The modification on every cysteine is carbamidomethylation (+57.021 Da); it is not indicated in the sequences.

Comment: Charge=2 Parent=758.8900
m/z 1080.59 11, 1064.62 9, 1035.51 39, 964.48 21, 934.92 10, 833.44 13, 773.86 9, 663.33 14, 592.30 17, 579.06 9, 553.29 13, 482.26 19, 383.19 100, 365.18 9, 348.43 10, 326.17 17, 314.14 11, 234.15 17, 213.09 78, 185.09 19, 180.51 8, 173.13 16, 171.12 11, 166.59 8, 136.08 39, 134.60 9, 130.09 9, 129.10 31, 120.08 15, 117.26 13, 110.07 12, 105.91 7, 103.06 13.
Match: [Delta:H(2)C(2)]-ADIGVAMGIAGSDVSK
Match confidence: high, 90%
Identified fragments:
234.15	y2 +SK
592.30	y6
663.33	y7 +A
833.44	y9 +GI
964.48	y10 +M
1035.51	y11 +A
213.09	b2 +[Delta:H(2)C(2)]-AD
326.17	b3 +I
383.19	b4 +G
482.26	b5 +V
553.29	b6 +A
129.10	y1-H2O
130.09	y1-NH3
365.18	b4-H2O
185.09	a2

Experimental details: organism=Homo sapiens. Peptides were produced with trypsin as the protease. MS used: Q Exactive HF.